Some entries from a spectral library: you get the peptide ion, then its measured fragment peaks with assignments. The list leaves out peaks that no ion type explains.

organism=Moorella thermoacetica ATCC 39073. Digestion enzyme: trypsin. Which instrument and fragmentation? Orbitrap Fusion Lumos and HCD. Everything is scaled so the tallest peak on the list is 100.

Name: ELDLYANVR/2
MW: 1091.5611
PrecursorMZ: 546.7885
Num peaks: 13
136.076 17 imm(Y)
175.119 19 y_1
215.139 44 a_2
225.124 13 b_2-H2O
235.108 9 int YA
340.150 22 b_3-H2O
358.162 10 b_3
388.231 10 y_3
459.268 66 y_4
622.331 100 y_5
718.392 9 y_6-NH3
735.416 31 y_6
850.442 75 y_7
Estimated probability: 0.99